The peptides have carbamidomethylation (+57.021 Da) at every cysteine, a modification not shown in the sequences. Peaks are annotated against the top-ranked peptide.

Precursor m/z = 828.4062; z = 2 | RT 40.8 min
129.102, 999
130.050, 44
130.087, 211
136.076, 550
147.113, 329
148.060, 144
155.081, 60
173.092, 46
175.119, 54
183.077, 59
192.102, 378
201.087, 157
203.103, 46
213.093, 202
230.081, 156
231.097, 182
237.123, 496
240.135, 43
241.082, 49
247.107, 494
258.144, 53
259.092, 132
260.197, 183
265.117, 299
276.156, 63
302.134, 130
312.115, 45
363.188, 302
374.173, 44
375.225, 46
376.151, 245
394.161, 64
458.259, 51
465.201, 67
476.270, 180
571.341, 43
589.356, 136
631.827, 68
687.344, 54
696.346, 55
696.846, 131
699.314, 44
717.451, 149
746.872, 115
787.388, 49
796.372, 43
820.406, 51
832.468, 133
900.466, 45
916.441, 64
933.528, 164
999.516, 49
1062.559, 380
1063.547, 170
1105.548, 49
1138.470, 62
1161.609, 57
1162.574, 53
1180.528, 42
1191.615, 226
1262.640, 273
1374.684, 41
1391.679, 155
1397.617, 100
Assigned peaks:
147.113	y1+
276.156	y2+
363.188	y3+
476.270	y4+
589.356	y5+
717.451	y6+
832.468	y7+
933.528	y8+
1062.559	y9+
1191.615	y10+
1262.640	y11+
631.827	y11++
1391.679	y12+
696.346	y12++
746.872	y13++
265.117	b2+
394.161	b3+
465.201	b4+
1180.528	b10+
129.102	y1-H2O+
130.087	y1-NH3+
258.144	y2-H2O+
458.259	y4-H2O+
571.341	y5-H2O+
1374.684	y12-NH3+
687.344	y12-H2O++
247.107	b2-H2O+
376.151	b3-H2O+
237.123	a2+
173.092	int. EA-CO
183.077	int. EA-H2O
201.087	int. EA
203.103	int. TE-CO
231.097	int. TE
241.082	int. EE-H2O
259.092	int. EE
302.134	int. TEA
136.076	imm. Y
Interpretation: YTEAEETDKILSEK
Reliability: near certain
PTMs: none | Formula: C71H114N16O29 | Precursor mass error: +2.5 ppm | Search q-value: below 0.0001 | From protein: CYTH domain-containing protein (DPMN_175739, A0A9D4E7V0) | Position in protein: 85-98 | Species: Dreissena polymorpha | Neutral mass: 1654.798 Da | Stretches of unproven order: none

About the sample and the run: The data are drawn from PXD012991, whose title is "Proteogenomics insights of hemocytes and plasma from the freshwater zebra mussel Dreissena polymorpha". In terms of species, the sample is from Dreissena polymorpha. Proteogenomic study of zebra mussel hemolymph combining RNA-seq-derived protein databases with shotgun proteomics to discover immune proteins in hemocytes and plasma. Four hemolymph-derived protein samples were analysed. The peptides result from digestion with trypsin. MS used: Q Exactive.